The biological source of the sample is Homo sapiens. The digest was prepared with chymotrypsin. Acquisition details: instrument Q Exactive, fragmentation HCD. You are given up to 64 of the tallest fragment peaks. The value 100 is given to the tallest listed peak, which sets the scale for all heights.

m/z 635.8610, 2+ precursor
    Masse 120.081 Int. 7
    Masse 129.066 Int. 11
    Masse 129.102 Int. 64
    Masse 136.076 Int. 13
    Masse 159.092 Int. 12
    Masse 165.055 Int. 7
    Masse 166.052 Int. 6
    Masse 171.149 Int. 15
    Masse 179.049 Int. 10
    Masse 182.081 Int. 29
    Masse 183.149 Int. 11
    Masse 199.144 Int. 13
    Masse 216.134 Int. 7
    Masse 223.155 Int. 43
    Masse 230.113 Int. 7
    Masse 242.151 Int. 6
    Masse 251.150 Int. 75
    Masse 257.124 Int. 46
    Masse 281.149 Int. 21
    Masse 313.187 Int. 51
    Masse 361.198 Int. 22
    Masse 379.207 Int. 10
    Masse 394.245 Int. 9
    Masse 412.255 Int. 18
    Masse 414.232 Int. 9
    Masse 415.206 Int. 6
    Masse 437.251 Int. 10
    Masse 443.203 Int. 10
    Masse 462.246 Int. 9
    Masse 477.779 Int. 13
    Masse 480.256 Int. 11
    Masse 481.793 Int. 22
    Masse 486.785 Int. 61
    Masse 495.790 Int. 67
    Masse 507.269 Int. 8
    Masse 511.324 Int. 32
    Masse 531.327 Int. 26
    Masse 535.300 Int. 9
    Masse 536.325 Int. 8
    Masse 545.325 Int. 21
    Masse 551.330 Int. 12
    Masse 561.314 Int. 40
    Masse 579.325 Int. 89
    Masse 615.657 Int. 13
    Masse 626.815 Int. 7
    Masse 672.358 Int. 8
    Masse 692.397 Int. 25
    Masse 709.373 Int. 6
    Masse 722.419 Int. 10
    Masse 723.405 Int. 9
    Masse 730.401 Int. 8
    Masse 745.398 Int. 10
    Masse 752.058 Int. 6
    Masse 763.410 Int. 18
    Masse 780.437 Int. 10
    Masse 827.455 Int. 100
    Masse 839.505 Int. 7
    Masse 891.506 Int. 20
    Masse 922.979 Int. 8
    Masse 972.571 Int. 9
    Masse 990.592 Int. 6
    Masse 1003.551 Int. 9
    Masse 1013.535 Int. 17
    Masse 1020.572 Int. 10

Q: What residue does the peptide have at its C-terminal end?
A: Tyrosine, written Y.

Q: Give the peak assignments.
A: [(136.076, "immonium Y"), (171.149, "int. VV-CO"), (182.081, "y1+"), (199.144, "int. VV"), (216.134, "int. SK"), (223.155, "a2+"), (230.113, "int. QT"), (242.151, "int. LQ"), (251.150, "b2+"), (281.149, "y2+"), (313.187, "int. PSK"), (361.198, "b3-H2O+"), (379.207, "b3+"), (412.255, "int. VPSK"), (437.251, "b8-H2O++"), (462.246, "b4-H2O+"), (480.256, "b4+"), (486.785, "b9-H2O++"), (495.790, "b9++"), (511.324, "int. PSKVV"), (545.325, "b10++"), (551.330, "a5+"), (561.314, "b5-H2O+"), (579.325, "b5+"), (692.397, "y6+"), (745.398, "b7-H2O+"), (763.410, "b7+"), (891.506, "b8+"), (972.571, "b9-H2O+"), (1003.551, "y9-NH3+"), (1020.572, "y9+")]

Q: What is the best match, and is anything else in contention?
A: HLQTVPSKVVY [99%]

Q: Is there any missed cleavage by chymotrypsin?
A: The chain stayed uncut after L2, which makes 1.